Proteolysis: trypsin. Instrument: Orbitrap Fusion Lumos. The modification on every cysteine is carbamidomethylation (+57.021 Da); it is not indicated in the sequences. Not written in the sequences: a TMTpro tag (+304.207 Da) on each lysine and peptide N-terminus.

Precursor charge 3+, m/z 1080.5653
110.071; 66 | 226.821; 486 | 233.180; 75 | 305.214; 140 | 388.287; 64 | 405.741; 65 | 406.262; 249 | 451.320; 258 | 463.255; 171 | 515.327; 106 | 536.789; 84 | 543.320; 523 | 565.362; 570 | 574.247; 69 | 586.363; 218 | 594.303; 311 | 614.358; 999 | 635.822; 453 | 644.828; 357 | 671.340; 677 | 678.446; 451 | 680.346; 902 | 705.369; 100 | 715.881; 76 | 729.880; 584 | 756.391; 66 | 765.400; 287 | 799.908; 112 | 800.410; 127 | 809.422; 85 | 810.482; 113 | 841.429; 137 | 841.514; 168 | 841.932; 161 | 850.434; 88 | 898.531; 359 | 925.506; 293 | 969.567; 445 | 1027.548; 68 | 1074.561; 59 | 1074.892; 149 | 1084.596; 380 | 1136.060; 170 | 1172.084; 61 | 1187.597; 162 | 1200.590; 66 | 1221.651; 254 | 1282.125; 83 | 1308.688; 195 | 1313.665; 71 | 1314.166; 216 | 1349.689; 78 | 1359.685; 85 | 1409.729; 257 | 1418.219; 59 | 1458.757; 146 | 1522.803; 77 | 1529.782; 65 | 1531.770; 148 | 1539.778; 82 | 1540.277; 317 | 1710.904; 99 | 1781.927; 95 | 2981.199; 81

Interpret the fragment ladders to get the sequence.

The precursor, m/z 1080.5653 with charge state 3+, has neutral mass 3238.674 Da.

We read the y series from the C-terminus, starting from water plus a proton (19.018):
y1 451.320: +432.302 = K(+304.21)
y2 565.362: +114.042 = N
y3 678.446: +113.084 = L/I
y4 841.514: +163.068 = Y
y5 898.531: +57.017 = G
y6 969.567: +71.036 = A
y7 1084.596: +115.029 = D
y8 1221.651: +137.055 = H
y9 1308.688: +87.037 = S
y10 1409.729: +101.041 = T
y11 1522.803: +113.074 = L/I
y? 1781.927: +259.124 = a gap, not read here
MH+ - last y ion: 1457.75 = a gap, not read here

The b ladder begins at 1.007 (a proton) and is read from the N-terminus:
b1 406.262: +405.255 = T with the terminal +304.21
b2 543.320: +137.058 = H
b3 614.358: +71.038 = A
b5 810.482: +196.124 = a gap that may be P + V (this step gives no order)
b6 925.506: +115.024 = D
b8 1187.597: +262.091 = a gap that may be D + F, or M + M (this step gives no order)
b10 1359.685: +172.088 = a gap that may be A + T (this step gives no order)
b11 1458.757: +99.072 = V
b12 1529.782: +71.025 = A

b 1529.782 plus y 1522.803 differs from the neutral mass plus two protons by 188.10 = a gap, not read here

These singly charged ions give only part of the sequence: THA[196.124]D[262.091][172.088]VA[188.10]LTSHDAGYLNK. Mass does not tell L from I, so L stands for either.

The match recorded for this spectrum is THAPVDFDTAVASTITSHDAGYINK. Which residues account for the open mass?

PV accounts for the 196.124 gap (calc. 196.121).
FD accounts for the 262.091 gap (calc. 262.095).
TA accounts for the 172.088 gap (calc. 172.085).
ST accounts for the 188.10 gap (calc. 188.080).
The peptide's calculated mass is 3238.676 Da.

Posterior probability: 0.99
Interpreted peaks:
451.320,y1
565.362,y2
678.446,y3
841.514,y4
898.531,y5
969.567,y6
1084.596,y7
1221.651,y8
1308.688,y9
1409.729,y10
705.369,y10^2
1522.803,y11
1710.904,y13
1781.927,y14
1313.665,y22^2
406.262,b1
543.320,b2
614.358,b3
810.482,b5
405.741,b5^2
925.506,b6
463.255,b6^2
536.789,b7^2
1187.597,b8
594.303,b8^2
644.828,b9^2
1359.685,b10
680.346,b10^2
1458.757,b11
729.880,b11^2
1529.782,b12
765.400,b12^2
1136.060,b19^2
635.822,b9-H2O^2
671.340,b10-H2O^2
756.391,b12-H2O^2
799.908,b13-H2O^2
850.434,b14-H2O^2
515.327,a2
586.363,a3
1074.561,precursor-H2O^3
1074.892,precursor-NH3^3
574.247,internal PVDFD
110.071,immonium H
305.214,tag ion
800.410,b13-H2O^2+i
1314.166,y22^2+i